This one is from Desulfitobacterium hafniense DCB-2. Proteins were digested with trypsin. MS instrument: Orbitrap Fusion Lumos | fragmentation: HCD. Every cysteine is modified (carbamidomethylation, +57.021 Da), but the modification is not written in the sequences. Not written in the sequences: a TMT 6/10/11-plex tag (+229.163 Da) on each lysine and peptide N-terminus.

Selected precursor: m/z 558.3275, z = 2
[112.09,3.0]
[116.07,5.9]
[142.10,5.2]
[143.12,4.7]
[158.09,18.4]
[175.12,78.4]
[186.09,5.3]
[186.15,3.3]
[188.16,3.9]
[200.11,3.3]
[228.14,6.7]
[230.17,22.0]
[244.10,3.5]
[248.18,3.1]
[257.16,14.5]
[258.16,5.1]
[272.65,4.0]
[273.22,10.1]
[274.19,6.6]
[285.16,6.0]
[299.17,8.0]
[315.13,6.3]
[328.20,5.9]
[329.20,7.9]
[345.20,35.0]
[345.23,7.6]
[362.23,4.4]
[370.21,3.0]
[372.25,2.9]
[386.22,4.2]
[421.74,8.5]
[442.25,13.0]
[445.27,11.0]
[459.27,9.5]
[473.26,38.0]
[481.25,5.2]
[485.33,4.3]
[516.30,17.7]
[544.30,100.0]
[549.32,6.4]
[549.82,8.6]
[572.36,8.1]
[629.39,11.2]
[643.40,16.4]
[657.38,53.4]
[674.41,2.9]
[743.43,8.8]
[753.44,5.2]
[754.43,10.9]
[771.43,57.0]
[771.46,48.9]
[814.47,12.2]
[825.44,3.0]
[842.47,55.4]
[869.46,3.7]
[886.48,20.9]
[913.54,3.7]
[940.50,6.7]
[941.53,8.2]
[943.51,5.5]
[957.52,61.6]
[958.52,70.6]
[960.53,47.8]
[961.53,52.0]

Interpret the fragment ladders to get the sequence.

A precursor at m/z 558.3275 with charge 2+ means a neutral mass of 1114.640 Da.

The y ions, taken from the C-terminus, build up from water plus a proton (19.018):
y1 175.12: +156.10 = R
y2 274.19: +99.07 = V
y3 345.23: +71.04 = A
y4 459.27: +114.04 = N
y5 572.36: +113.09 = L/I
y6 643.40: +71.04 = A
y7 771.46: +128.06 = Q
Gap from the last y ion to MH+: 344.19 = D with the terminal +229.16

The b ions, taken from the N-terminus, build up from a proton (1.007):
b1 345.20: +344.19 = D with the terminal +229.16
b2 473.26: +128.06 = Q
b3 544.30: +71.04 = A
b4 657.38: +113.08 = L/I
b5 771.43: +114.05 = N
b6 842.47: +71.04 = A
b7 941.53: +99.06 = V
From the last b ion up to MH+ less water: 156.11 = R

The matched peptide reads DQAINAVR and has a calculated mass of 1114.630 Da. The steps do not tell L from I, so the letters chosen there are not shown by the ladders.

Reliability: 99%
Assigned peaks: 112.09 R-NH3 immonium, 158.09 y1-NH3, 175.12 y1, 186.09 int. NA, 200.11 int. QA, 228.14 int. IN, 230.17 cleaved tag, 257.16 y2-NH3, 274.19 y2, 285.16 int. NAV, 299.17 int. AIN, 328.20 y3-NH3, 345.20 b1, 345.23 y3, 370.21 int. AINA, 442.25 y4-NH3, 445.27 a2, 459.27 y4, 473.26 b2, 516.30 a3, 544.30 b3, 549.32 precursor-H2O++, 549.82 precursor-NH3++, 572.36 y5, 629.39 a4, 643.40 y6, 657.38 b4, 743.43 a5, 754.43 y7-NH3, 771.43 b5, 771.46 y7, 814.47 a6, 825.44 b6-NH3, 842.47 b6, 913.54 a7, 941.53 b7